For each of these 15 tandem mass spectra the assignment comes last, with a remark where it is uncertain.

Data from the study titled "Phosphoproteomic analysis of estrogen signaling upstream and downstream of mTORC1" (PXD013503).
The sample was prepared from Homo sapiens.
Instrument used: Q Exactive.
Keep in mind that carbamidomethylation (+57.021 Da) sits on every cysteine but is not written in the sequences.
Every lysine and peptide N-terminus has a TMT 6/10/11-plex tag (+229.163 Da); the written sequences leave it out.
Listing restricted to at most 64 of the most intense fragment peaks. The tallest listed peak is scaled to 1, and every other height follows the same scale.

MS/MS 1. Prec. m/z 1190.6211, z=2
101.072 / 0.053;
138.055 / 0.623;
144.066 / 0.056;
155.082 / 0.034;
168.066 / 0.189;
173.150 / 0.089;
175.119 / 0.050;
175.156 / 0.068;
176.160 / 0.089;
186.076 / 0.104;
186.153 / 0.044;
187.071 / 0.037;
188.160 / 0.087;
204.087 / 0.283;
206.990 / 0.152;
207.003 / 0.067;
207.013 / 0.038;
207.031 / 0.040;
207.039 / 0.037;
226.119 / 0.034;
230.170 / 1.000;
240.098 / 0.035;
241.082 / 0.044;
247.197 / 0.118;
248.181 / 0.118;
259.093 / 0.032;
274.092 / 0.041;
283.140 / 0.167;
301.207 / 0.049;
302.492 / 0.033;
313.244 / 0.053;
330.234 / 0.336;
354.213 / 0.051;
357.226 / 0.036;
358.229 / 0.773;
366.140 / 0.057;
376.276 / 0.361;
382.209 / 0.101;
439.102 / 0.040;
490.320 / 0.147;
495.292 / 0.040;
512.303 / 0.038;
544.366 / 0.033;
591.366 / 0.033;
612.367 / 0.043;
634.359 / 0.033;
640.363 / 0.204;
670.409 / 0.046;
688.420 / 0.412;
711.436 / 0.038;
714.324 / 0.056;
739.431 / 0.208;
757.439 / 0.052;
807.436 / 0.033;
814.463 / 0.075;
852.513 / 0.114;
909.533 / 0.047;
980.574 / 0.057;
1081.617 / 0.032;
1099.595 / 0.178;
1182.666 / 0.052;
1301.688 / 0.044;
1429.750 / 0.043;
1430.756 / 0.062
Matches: no confident match

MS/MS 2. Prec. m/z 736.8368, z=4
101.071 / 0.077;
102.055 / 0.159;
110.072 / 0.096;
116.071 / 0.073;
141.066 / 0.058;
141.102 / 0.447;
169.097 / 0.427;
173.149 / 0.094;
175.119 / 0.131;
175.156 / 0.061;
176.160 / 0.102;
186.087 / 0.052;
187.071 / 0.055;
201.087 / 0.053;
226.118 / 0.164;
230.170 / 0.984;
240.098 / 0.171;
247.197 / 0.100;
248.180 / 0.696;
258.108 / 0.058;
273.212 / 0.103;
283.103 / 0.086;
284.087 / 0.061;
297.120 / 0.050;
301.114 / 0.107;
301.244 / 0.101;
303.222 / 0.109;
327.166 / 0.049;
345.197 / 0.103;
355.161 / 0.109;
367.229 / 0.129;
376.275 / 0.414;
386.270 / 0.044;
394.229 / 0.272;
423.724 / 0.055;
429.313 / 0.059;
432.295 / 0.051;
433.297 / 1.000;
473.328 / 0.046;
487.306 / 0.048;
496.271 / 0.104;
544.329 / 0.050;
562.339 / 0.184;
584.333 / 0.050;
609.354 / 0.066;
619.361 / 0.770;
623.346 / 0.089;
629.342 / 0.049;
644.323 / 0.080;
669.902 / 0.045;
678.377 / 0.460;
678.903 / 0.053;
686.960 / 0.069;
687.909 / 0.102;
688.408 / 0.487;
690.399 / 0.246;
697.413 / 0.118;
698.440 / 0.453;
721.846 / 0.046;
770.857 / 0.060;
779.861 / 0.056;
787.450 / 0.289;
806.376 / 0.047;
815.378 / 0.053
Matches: no confident match

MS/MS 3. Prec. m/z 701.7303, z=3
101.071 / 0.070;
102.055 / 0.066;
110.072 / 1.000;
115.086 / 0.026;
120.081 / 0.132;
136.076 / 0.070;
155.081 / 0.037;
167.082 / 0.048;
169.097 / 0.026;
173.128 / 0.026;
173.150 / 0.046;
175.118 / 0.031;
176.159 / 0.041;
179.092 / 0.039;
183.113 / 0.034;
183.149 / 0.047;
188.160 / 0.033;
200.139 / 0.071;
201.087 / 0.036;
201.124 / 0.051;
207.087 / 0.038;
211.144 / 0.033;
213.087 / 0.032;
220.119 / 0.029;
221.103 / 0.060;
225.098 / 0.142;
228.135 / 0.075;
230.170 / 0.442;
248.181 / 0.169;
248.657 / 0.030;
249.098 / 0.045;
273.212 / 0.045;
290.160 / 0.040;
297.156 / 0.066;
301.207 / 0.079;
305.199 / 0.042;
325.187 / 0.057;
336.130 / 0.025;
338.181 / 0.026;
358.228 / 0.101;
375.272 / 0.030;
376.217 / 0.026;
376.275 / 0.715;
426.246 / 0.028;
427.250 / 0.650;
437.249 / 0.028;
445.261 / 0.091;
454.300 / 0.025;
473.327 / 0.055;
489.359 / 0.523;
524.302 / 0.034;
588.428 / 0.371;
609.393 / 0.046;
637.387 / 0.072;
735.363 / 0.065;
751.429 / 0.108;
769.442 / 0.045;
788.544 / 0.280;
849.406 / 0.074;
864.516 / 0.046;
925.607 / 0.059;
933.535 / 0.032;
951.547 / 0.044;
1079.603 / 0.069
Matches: unidentified

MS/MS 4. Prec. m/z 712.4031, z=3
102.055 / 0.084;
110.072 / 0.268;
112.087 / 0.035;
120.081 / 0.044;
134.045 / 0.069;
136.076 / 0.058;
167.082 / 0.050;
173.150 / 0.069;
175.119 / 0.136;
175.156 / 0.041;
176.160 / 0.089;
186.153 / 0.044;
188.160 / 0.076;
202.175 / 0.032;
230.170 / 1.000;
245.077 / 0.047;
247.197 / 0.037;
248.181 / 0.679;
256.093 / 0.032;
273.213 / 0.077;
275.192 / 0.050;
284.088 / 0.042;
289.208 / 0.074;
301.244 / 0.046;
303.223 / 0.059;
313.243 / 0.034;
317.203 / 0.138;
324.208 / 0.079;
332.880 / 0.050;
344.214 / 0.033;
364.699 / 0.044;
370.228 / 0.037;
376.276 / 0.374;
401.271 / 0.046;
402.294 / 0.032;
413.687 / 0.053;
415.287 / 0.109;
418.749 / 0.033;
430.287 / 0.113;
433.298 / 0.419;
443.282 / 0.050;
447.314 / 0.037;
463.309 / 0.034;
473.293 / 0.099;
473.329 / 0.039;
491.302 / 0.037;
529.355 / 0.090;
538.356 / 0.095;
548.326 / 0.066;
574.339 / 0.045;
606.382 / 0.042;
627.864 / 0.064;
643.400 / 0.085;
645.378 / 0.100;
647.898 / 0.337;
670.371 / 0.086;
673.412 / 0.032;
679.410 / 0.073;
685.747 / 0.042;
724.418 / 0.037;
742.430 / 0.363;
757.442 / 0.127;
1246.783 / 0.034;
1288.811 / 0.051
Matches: unassigned

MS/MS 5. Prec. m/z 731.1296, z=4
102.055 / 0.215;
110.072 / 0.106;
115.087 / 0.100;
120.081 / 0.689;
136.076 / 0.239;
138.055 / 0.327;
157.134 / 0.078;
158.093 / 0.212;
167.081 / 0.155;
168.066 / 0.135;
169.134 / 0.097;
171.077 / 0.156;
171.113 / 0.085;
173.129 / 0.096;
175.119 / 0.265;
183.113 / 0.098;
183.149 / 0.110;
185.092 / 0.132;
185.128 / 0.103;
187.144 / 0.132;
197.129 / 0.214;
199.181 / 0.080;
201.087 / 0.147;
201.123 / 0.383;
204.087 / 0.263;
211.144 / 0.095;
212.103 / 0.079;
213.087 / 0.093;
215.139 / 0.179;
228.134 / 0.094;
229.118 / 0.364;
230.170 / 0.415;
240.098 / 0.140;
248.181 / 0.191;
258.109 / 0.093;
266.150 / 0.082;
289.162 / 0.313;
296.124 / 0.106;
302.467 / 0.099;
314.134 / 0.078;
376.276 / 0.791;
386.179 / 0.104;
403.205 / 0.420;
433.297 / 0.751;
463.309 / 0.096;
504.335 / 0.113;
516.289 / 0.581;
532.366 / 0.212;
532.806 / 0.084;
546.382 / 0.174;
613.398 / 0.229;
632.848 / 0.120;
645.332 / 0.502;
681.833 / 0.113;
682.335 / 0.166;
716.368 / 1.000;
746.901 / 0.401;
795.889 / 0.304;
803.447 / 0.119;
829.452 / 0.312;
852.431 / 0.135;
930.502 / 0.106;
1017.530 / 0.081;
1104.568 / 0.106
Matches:
- GGLRPGS[Phospho]LDAEIDLLSSTLAELNGGR via the M+1 peak	0.99
PTMs: phosphorylation on S7; Residues the ladder does not order: G1-R4, P5-E11, I12-D13
Peak assignments:
- 175.119: y1
- 289.162: y3
- 403.205: y4
- 516.289: y5
- 645.332: y6
- 716.368: y7
- 829.452: y8
- 930.502: y9
- 1017.530: y10
- 1104.568: y11
- 613.398: b4
- 681.833: b11++
- 795.889: b13++
- 852.431: b14++
- 158.093: y1-NH3
- 386.179: y4-NH3
- 532.806: b9-H3PO4++
- 632.848: b11-H3PO4++
- 746.901: b13-H3PO4++
- 803.447: b14-H3PO4++
- 102.055: imm E
- 230.170: tag ion
- 682.335: b11++ isotope

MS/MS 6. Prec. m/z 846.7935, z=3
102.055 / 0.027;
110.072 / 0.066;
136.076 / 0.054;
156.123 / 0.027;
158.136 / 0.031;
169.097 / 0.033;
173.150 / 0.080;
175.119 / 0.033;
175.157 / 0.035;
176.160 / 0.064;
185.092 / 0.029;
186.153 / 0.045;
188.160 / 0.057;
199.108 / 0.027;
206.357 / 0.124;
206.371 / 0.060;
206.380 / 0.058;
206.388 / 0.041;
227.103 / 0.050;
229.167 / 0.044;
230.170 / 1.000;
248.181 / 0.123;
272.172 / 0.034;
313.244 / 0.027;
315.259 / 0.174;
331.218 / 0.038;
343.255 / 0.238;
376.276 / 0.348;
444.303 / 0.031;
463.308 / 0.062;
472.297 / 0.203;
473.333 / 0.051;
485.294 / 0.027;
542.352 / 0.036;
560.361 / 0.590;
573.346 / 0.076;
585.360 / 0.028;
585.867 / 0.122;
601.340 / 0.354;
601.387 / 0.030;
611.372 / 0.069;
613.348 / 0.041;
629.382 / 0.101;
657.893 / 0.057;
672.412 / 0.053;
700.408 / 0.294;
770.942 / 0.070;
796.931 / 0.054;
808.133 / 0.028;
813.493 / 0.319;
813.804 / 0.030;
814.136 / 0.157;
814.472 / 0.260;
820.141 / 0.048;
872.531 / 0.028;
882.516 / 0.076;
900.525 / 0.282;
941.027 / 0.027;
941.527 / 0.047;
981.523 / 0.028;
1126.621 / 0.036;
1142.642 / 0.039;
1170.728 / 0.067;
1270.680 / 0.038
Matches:
- IEEVLSPEGSPSKS[Phospho]PSK	0.90
- IEEVLSPEGSPS[Phospho]KSPSK	0.05
PTMs: phosphorylation on S14; Residues the ladder does not order: P7-E8, G9-S10, P11-S14
Peak assignments (first sequence):
- 376.276: y1
- 463.308: y2
- 560.361: y3
- 343.255: b1
- 472.297: b2
- 601.340: b3
- 700.408: b4
- 813.493: b5
- 900.525: b6
- 1126.621: b8
- 1270.680: b10
- 542.352: y3-H2O
- 272.172: y3-NH3++
- 629.382: y4-H3PO4
- 1170.728: y7-H3PO4
- 585.867: y7-H3PO4++
- 657.893: y9-H3PO4++
- 770.942: y11-H3PO4++
- 882.516: b6-H2O
- 941.027: b14-H3PO4++
- 315.259: a1
- 444.303: a2
- 573.346: a3
- 672.412: a4
- 872.531: a6
- 814.136: prec-H3PO4+++
- 185.092: int(SP)
- 199.108: int(PE-CO)
- 227.103: int(PE)
- 102.055: imm E
- 230.170: tag ion
- 814.472: prec-H3PO4+++ isotope
- 941.527: b14-H3PO4++ isotope

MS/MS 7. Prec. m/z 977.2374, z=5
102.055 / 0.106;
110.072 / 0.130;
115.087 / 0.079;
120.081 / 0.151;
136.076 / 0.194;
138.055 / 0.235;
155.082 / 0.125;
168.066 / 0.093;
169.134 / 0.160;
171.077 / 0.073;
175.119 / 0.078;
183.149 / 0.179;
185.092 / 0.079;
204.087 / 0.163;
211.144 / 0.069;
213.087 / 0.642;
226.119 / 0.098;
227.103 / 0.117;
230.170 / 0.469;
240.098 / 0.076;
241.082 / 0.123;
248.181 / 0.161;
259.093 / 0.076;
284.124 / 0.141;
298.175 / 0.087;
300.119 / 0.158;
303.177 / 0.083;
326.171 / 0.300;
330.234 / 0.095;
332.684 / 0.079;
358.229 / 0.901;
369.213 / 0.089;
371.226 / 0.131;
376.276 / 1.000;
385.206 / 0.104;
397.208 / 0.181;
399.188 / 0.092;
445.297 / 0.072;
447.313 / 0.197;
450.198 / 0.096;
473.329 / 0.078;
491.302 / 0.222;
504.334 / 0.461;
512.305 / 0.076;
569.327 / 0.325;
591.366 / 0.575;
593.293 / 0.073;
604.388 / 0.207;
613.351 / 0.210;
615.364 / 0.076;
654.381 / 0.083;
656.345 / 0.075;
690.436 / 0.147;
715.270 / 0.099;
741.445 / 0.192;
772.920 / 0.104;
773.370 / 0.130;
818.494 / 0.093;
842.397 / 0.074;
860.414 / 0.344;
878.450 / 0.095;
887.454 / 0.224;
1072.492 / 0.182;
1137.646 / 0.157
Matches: unknown

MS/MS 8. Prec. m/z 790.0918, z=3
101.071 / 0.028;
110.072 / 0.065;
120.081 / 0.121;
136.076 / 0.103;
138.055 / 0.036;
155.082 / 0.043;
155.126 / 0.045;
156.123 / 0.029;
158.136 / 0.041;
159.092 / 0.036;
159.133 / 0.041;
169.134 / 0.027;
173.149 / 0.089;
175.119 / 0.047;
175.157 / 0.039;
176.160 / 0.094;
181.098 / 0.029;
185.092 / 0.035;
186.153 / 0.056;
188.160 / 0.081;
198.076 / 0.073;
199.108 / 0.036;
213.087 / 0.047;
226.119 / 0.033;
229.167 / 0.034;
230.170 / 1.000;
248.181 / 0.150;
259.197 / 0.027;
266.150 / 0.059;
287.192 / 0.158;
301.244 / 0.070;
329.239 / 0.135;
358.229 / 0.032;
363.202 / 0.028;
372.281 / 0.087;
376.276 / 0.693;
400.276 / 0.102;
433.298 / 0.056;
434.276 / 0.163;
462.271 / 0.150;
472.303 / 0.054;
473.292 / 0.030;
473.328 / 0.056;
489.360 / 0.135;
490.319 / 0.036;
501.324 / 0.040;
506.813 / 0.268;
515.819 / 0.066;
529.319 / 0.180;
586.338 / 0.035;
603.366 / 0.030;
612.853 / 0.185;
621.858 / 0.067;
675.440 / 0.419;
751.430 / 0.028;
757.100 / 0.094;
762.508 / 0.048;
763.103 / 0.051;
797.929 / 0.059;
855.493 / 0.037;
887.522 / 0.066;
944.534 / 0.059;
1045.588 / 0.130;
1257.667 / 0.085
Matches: unassigned

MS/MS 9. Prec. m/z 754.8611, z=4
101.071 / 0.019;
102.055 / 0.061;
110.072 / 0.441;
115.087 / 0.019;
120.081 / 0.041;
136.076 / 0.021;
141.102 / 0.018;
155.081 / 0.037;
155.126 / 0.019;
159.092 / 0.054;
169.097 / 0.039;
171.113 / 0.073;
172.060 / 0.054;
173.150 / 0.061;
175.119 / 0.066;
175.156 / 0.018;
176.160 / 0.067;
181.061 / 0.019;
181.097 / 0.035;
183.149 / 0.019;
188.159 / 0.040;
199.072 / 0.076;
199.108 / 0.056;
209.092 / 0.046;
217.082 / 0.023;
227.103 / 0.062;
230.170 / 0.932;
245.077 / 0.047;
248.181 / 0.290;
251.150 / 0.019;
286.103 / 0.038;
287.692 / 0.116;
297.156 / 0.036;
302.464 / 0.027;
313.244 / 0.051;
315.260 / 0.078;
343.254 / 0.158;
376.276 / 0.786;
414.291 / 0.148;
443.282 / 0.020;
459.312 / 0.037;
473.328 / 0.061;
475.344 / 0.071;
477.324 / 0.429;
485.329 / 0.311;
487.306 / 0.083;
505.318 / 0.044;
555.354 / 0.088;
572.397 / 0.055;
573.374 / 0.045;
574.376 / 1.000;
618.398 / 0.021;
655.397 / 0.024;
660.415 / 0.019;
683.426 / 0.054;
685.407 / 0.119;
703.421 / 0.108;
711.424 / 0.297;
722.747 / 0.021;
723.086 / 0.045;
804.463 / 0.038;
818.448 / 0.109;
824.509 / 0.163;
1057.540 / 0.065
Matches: none found

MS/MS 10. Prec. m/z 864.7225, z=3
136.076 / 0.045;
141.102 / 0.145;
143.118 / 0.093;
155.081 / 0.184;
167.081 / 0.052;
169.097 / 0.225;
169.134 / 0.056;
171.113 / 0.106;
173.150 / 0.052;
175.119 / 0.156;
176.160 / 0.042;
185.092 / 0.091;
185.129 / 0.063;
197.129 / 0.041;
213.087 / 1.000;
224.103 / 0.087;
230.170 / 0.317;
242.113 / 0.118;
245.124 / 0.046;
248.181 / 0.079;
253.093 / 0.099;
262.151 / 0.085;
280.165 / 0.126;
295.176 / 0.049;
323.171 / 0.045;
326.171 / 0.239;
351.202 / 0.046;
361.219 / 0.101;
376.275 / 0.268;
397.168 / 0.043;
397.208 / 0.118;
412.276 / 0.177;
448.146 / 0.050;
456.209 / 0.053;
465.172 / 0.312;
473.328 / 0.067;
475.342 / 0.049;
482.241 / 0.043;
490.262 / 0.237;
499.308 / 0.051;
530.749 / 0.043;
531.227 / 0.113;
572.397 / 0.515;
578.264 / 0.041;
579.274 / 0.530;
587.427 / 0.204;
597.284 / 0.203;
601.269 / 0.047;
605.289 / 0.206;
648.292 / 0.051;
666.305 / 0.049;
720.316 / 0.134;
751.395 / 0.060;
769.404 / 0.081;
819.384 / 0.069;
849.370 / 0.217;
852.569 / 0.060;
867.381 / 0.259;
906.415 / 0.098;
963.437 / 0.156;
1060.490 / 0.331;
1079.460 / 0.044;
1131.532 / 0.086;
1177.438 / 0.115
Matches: no reliable match

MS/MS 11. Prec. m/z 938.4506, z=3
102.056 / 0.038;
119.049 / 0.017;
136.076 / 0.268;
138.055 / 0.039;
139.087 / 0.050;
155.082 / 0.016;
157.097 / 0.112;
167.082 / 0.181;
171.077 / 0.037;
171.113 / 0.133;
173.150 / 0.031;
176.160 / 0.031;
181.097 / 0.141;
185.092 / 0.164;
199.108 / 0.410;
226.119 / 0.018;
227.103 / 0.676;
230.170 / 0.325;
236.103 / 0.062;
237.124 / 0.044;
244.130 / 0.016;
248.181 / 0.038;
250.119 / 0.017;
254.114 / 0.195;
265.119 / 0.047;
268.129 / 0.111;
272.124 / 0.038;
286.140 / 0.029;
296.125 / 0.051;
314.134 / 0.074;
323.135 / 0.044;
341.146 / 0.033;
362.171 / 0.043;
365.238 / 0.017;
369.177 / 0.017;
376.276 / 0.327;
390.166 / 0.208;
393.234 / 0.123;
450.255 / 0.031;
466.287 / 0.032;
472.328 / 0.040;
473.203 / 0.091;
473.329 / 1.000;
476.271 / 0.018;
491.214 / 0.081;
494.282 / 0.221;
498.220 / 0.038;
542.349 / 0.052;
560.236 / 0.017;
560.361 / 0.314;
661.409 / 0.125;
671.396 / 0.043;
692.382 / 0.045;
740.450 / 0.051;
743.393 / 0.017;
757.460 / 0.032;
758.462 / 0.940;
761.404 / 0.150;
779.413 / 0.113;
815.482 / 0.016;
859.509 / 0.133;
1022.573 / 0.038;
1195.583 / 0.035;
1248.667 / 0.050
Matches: no peptide assigned

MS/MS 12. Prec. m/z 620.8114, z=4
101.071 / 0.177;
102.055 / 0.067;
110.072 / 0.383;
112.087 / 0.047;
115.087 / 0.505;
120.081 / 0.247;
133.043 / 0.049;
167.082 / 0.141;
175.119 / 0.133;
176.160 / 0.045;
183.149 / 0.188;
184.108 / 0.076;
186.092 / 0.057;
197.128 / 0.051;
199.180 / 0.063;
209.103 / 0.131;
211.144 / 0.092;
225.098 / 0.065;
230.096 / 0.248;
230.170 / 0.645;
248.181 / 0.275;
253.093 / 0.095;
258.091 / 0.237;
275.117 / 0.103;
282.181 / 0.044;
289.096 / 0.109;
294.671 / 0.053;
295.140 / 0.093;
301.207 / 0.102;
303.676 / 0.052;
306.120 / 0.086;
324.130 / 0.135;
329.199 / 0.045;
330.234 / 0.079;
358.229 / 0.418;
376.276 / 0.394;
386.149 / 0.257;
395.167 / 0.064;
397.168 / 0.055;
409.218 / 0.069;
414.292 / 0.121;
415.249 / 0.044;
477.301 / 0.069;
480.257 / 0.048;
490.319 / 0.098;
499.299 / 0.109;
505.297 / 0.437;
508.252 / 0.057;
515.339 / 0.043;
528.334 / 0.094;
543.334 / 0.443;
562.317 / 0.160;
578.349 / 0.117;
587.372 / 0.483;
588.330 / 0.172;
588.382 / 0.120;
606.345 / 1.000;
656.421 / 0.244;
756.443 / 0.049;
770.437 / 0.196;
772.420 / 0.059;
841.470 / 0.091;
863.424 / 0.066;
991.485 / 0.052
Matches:
- QFTPCQLLADHANS[Phospho]PNK via the M+1 peak	0.99
PTMs: phosphorylation on S14; Residues the ladder does not order: P4-C5, L7-S14
Peak assignments:
- 376.276: y1
- 490.319: y2
- 587.372: y3
- 358.229: b1
- 505.297: b2
- 606.345: b3
- 863.424: b5
- 991.485: b6
- 770.437: y5-H3PO4
- 841.470: y6-H3PO4
- 588.330: b3-H2O
- 330.234: a1
- 477.301: a2
- 578.349: a3
- 209.103: int(HA)
- 225.098: int(DH-CO)
- 230.096: int(PC-CO)
- 253.093: int(DH)
- 258.091: int(PC)
- 289.096: int(CQ)
- 324.130: int(ADH)
- 386.149: int(PCQ)
- 395.167: int(ADHA)
- 101.071: imm Q
- 110.072: imm H
- 120.081: imm F
- 133.043: imm C(cam)
- 230.170: tag ion
- 588.382: y3 isotope

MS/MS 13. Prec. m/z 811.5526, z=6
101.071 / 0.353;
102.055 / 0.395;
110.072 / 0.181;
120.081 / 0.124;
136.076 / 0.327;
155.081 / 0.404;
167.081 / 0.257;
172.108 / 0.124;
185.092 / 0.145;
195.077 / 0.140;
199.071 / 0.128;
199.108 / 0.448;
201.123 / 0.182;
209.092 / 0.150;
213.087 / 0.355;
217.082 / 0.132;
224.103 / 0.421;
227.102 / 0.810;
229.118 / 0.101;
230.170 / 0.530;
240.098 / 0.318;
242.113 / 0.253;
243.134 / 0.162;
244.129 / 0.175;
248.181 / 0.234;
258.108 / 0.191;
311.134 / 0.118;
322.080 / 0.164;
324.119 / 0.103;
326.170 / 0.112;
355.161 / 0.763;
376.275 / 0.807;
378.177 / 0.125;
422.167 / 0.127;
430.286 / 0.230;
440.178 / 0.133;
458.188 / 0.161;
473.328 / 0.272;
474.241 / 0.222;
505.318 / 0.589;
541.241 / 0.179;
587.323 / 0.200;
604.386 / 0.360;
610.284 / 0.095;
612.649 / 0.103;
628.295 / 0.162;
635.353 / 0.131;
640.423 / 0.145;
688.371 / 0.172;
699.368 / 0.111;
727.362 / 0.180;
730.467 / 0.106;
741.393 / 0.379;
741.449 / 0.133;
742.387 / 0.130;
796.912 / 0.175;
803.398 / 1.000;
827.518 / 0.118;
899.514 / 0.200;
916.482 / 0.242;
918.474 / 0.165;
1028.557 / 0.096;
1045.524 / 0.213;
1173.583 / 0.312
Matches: unidentified

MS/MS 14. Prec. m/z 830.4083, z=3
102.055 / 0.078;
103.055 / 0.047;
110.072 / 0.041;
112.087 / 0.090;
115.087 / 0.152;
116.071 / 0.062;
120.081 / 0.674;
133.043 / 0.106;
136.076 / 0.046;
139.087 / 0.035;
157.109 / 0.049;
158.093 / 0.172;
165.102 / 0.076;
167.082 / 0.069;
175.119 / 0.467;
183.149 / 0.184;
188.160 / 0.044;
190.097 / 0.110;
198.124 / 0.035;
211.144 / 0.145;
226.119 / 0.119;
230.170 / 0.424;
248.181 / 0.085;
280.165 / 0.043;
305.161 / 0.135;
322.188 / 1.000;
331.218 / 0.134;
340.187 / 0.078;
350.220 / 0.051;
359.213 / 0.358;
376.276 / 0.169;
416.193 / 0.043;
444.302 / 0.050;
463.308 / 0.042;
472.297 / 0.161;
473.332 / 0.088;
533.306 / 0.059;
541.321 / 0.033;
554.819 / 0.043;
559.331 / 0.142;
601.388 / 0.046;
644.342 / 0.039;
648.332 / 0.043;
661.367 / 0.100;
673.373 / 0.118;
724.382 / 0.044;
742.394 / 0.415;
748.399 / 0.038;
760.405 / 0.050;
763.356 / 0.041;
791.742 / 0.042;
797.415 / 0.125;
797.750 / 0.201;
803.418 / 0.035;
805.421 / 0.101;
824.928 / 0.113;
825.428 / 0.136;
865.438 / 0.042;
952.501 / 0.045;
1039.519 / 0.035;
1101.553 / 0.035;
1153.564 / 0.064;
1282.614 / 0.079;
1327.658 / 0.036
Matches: unidentified

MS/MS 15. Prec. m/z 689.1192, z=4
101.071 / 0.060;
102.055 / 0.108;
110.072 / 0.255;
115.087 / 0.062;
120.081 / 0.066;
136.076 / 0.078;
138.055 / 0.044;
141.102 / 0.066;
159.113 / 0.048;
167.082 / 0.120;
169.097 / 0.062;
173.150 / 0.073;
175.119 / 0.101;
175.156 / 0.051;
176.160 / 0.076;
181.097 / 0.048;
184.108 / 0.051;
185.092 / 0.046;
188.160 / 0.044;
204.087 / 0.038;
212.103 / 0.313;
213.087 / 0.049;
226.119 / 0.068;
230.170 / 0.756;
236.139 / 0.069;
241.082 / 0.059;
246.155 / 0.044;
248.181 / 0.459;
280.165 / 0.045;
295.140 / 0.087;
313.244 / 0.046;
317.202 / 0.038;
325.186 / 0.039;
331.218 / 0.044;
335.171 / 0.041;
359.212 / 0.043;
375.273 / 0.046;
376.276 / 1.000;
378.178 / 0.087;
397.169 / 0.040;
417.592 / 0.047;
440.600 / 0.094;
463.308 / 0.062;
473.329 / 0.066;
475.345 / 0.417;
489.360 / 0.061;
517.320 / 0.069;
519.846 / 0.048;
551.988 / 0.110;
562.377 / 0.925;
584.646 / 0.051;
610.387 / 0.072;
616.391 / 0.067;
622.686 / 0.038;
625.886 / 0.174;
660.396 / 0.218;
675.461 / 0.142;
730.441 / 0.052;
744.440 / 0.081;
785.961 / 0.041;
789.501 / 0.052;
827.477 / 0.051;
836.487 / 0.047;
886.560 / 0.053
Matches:
- TKPPRPDS[Phospho]PATT[Phospho]PNISVK	0.75
- TKPPRPDS[Phospho]PAT[Phospho]TPNISVK	0.25
Peak assignments (first sequence):
- 376.276: y1
- 475.345: y2
- 562.377: y3
- 675.461: y4
- 789.501: y5
- 886.560: y6
- 331.218: b1
- 519.846: b5++
- 625.886: b7++
- 417.592: b7+++
- 660.396: b8-H3PO4++
- 744.440: b10-H3PO4++
- 141.102: int(PA-CO)
- 169.097: int(PA)
- 184.108: int(PN-CO)
- 185.092: int(PD-CO)
- 212.103: int(PN)
- 213.087: int(PD)
- 325.186: int(PNI)
- 230.170: tag ion